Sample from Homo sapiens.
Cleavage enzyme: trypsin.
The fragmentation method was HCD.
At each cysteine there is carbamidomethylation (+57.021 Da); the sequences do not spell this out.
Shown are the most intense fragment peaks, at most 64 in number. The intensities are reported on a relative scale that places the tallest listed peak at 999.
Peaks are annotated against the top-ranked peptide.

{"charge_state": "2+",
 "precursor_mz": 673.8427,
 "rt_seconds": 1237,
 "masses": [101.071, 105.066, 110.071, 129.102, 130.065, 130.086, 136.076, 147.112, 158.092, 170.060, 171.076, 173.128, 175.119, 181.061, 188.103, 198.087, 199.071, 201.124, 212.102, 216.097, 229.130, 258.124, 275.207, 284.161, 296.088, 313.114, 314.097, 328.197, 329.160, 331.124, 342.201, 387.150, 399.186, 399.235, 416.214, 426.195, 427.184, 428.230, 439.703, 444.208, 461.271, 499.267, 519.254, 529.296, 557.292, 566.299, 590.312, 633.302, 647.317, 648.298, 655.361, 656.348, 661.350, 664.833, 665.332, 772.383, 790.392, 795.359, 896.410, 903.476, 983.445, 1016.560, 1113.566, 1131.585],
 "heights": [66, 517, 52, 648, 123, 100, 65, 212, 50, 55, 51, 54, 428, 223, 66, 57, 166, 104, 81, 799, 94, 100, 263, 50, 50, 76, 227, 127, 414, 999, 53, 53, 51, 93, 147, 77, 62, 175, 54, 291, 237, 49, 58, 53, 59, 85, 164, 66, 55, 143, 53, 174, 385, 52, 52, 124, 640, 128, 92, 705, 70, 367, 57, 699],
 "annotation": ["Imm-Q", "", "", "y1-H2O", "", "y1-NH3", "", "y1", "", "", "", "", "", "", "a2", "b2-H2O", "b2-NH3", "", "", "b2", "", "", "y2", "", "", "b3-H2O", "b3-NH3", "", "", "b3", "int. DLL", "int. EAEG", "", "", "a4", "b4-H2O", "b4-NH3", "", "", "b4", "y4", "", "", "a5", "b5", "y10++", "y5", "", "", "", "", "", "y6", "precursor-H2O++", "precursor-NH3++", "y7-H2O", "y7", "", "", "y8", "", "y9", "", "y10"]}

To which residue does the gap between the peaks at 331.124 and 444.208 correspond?
With a residue mass of 113.084, leucine or isoleucine (L/I) matches the gap of 113.084.

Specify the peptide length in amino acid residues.
12 residues.

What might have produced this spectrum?
SQDLLEAEGEKK (0.99)

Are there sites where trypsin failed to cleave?
Yes: after K11 (1 in all).

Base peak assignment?
That's b3 at m/z 331.124, in other words the first 3 residues (SQD), charge 1+.